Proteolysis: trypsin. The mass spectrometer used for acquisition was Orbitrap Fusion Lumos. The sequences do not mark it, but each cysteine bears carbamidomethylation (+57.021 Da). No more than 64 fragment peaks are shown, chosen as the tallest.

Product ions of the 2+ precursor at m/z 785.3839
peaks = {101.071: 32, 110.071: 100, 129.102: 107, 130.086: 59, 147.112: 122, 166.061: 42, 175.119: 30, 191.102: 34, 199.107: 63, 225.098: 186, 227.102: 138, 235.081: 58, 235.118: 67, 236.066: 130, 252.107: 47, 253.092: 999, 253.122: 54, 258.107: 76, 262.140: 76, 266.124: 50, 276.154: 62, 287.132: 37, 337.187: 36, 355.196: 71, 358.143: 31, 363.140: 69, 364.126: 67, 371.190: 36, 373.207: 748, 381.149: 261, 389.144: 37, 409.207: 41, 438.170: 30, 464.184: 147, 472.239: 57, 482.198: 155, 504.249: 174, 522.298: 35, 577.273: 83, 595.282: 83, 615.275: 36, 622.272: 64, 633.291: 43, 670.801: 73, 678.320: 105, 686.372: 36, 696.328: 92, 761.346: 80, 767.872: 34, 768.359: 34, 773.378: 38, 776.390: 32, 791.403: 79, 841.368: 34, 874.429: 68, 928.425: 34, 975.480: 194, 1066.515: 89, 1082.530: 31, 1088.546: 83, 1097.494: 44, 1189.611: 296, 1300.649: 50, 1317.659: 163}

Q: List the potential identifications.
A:
* DHQTITIQEMPEK, probability 0.99

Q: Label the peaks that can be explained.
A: Imm-Q (101.071); Imm-H (110.071); y1-H2O (129.102); y1-NH3 (130.086); y1 (147.112); internal PE-CO (199.107); a2 (225.098); internal PE (227.102); b2-H2O (235.081); b2 (253.092); internal QE (258.107); internal HQ (266.124); y2 (276.154); y3-H2O (355.196); internal EMP (358.143); b3-H2O (363.140); b3-NH3 (364.126); internal IQE (371.190); y3 (373.207); b3 (381.149); b4-H2O (464.184); internal TIQE (472.239); b4 (482.198); y4 (504.249); b5-H2O (577.273); b5 (595.282); y5-H2O (615.275); y5 (633.291); b6-H2O (678.320); b6 (696.328); y6 (761.346); b7-H2O (791.403); y7 (874.429); y8 (975.480); b9 (1066.515); y10 (1189.611); y11-NH3 (1300.649); y11 (1317.659)